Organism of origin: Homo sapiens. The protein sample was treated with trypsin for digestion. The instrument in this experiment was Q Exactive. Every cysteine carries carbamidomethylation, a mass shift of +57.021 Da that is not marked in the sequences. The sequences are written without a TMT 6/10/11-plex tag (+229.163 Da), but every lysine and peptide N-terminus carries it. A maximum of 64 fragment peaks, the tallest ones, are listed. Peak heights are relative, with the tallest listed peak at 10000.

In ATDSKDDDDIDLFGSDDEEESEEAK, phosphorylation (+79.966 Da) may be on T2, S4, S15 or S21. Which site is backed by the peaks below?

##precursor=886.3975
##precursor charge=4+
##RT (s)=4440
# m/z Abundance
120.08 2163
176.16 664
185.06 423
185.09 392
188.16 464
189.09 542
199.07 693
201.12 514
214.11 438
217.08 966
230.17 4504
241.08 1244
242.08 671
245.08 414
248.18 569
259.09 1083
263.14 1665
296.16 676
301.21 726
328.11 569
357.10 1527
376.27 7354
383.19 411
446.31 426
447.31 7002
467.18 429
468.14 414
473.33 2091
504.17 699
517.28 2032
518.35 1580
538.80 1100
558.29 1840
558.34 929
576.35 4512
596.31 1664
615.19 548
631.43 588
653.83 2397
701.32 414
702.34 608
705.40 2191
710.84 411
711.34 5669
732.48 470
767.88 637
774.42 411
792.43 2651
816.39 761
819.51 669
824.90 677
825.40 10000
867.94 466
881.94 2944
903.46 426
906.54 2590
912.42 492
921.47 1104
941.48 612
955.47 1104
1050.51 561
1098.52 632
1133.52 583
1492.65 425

The site that agrees with y5 at 792.43, y6 at 921.47 and y7 at 1050.51 is S15 and not S21. There is a fit between b9^2 at 711.34, b11^2 at 825.40 and b12^2 at 881.94 and S15, and none between b9^2 at 711.34, b11^2 at 825.40 and b12^2 at 881.94 and S4. Putting the modification on S15 matches b9^2 at 711.34, b11^2 at 825.40 and b12^2 at 881.94; putting it on T2 does not. Position of the modification: S15. Written out: ATDSKDDDDIDLFGS[+79.9663]DDEEESEEAK.

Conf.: confident
Matched peaks: y1 = 376.27, y2 = 447.31, y3 = 576.35, y4 = 705.40, y5 = 792.43, y6 = 921.47, y7 = 1050.51, b1 = 301.21, b3 = 517.28, b6^2 = 538.80, b7^2 = 596.31, b8^2 = 653.83, b9^2 = 711.34, b10^2 = 767.88, b11^2 = 825.40, b12^2 = 881.94, b13^2 = 955.47, y3-H2O = 558.34, y5-H2O = 774.42, y6-H2O = 903.46, b9-H2O^2 = 702.34, b11-H2O^2 = 816.39, b17-H3PO4^2 = 1133.52, int. TD-CO = 189.09, int. TD-H2O = 199.07, int. TD = 217.08, int. EE-H2O = 241.08, int. DE = 245.08, int. EE = 259.09, immonium F = 120.08, cleaved tag = 230.17